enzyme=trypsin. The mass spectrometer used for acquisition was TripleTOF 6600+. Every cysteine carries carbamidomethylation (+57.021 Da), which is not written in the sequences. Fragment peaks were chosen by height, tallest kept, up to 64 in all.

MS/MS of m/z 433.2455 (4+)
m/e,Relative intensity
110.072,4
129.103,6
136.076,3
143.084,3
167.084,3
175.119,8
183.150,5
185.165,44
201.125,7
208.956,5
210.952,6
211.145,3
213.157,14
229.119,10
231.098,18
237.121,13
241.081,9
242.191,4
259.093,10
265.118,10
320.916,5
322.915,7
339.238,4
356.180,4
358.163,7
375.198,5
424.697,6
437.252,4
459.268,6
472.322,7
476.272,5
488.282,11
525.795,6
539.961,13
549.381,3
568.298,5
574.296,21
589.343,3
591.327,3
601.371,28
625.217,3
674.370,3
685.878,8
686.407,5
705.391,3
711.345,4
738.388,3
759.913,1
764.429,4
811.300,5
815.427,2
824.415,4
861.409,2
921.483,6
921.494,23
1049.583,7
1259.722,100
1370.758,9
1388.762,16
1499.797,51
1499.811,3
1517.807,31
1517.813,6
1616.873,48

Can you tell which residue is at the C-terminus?
Arginine (R).

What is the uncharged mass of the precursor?
1728.953 Da = 4 × (m/z − 1.00728).

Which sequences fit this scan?
LVEEPLKPLHDGQVR
P(correct): 0.99

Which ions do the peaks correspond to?
Imm-H = 110.072 | y1 = 175.119 | int. PL-CO = 183.150 | a2 = 185.165 | int. VE-CO = 201.125 | int. PL = 211.145 | b2 = 213.157 | int. VE = 229.119 | int. EE-CO = 231.098 | int. EE-H2O = 241.081 | int. EE = 259.093 | int. PLK = 339.238 | y6 2+ = 356.180 | int. VEE = 358.163 | y4 = 459.268 | b5 = 568.298 | y5 = 574.296 | y12-H2O 2+ = 685.878 | y6 = 711.345 | y8 = 921.494 | y9 = 1049.583 | y11 = 1259.722 | y12-H2O = 1370.758 | y12 = 1388.762 | y13-H2O = 1499.797 | y13 = 1517.807 | y14 = 1616.873